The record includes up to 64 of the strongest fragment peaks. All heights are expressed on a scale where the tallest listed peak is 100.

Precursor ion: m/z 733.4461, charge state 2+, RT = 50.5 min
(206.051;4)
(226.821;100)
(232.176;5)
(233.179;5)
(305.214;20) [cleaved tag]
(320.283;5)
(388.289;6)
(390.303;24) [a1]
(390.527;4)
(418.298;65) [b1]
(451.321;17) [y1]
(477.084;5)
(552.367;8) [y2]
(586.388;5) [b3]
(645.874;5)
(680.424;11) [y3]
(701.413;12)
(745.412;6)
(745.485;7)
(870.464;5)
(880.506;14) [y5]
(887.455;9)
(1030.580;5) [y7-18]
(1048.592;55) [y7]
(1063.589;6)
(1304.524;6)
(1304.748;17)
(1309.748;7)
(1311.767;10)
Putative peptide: [TMTpro]-LPAAEQTK[TMTpro] (confidence 98%)
Molecular formula: C53[13C]14H114N12[15N]4O19
Mass error: -1.4 ppm
Share of listed intensity explained: 50%
Bond coverage: 5 of 7
Stretches of unproven order: P2-A3, A4-E5

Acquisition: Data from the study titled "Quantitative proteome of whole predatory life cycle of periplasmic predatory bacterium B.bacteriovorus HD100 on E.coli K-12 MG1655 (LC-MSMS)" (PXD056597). The sample derives from Bdellovibrio bacteriovorus HD100. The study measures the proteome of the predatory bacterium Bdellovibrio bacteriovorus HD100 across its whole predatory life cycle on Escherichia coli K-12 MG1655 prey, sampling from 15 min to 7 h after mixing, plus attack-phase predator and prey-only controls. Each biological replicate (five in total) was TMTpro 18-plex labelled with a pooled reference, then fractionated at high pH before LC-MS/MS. Sample details: strain: HD100 and K-12 MG1655; material: cell pellet; genotype: wild type; medium: Ca/HEPES buffer. For digestion, trypsin was used. MS used: Orbitrap Fusion Lumos.